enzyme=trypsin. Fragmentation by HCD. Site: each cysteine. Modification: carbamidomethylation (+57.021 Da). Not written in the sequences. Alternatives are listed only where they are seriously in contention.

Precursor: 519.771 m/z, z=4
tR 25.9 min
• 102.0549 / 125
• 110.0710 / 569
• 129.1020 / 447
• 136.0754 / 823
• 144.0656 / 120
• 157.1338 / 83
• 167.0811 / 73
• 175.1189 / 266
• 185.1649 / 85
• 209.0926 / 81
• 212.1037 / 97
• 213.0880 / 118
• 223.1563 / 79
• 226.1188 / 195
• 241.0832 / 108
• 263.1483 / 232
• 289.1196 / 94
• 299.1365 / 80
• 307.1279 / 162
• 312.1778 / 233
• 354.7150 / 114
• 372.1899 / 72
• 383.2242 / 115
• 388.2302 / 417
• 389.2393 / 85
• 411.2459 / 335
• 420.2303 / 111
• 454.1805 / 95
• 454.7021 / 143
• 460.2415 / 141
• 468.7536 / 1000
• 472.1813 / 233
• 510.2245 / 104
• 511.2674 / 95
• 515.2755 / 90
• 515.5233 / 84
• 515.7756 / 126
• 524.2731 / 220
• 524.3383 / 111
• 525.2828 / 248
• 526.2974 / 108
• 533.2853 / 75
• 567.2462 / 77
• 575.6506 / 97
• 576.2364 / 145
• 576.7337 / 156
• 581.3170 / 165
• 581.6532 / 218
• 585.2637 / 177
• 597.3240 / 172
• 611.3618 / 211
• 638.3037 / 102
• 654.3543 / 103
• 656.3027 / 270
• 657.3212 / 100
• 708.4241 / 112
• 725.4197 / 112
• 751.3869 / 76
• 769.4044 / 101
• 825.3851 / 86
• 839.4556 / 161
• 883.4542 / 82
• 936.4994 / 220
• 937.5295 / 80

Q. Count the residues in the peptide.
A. 18 residues in total.

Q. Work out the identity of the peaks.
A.
* 102.0549 = imm. E
* 110.0710 = imm. H
* 136.0754 = imm. Y
* 144.0656 = a1+
* 175.1189 = y1+
* 212.1037 = internal-PN
* 263.1483 = y5++
* 299.1365 = internal-PNS
* 307.1279 = a2+
* 372.1899 = internal-NKE
* 388.2302 = y4+
* 420.2303 = y8++
* 454.1805 = b3-H2O+
* 460.2415 = y9-NH3++
* 468.7536 = y9++
* 472.1813 = b3+
* 515.2755 = parent-H2O++++
* 515.5233 = parent-NH3++++
* 515.7756 = parent-NH3++++ isotope
* 524.2731 = y10-H2O++
* 525.2828 = y5+
* 533.2853 = y10++
* 567.2462 = b4-H2O+
* 581.3170 = y16+++
* 581.6532 = y16+++ isotope
* 585.2637 = b4+
* 597.3240 = y11++
* 638.3037 = b5-H2O+
* 654.3543 = y12++
* 656.3027 = b5+
* 725.4197 = y7+
* 751.3869 = b6-H2O+
* 839.4556 = y8+
* 936.4994 = y9+

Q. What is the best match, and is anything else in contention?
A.
1. [Acetyl]-EYHLAINKEPNSLHGGVR (confidence 0.99)

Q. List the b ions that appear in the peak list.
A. b3, b4 and b5.

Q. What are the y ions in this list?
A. y1, y4, y5, y7, y8, y9, y10, y11, y12 and y16.

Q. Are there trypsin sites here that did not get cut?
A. Cleavage did not occur after K8; the total is 1.